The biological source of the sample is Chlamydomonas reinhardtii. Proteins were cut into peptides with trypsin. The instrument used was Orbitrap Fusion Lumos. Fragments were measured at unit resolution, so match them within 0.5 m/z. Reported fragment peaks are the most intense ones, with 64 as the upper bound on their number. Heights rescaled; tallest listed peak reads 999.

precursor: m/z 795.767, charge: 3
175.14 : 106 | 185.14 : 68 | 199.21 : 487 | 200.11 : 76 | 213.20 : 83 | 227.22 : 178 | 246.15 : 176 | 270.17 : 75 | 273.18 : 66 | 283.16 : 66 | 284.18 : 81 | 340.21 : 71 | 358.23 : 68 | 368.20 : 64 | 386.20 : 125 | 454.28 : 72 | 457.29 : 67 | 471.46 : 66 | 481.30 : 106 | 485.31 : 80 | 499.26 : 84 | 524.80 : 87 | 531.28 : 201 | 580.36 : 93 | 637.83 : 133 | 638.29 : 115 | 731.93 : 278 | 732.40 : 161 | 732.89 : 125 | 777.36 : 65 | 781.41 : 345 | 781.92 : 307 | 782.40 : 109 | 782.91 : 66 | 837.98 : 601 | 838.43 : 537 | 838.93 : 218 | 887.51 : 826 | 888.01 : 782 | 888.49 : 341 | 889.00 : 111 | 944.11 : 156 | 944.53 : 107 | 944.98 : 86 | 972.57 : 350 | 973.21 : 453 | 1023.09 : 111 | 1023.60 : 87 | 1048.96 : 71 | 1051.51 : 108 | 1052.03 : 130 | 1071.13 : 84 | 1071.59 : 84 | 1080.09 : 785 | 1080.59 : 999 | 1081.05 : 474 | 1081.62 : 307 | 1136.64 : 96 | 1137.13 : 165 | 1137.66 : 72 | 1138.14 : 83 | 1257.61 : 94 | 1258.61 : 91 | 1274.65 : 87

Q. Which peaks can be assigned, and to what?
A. 175.14: y1, 246.15: y2, 531.28: y4, 524.80: y9^2, 1274.65: y11, 637.83: y11^2, 731.93: y13^2, 781.41: y14^2, 837.98: y15^2, 887.51: y16^2, 944.11: y17^2, 972.57: y18^2, 1023.09: y19^2, 1052.03: y20^2, 1080.09: y21^2, 1136.64: y22^2, 227.22: b2, 284.18: b3, 499.26: b6, 358.23: y3-17, 1257.61: y11-17, 481.30: b6-18, 199.21: a2, 1258.61: y11-17 iso1

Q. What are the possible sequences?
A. ILGGTGIVIVSTPEGLMTDREAR [confident, 99%]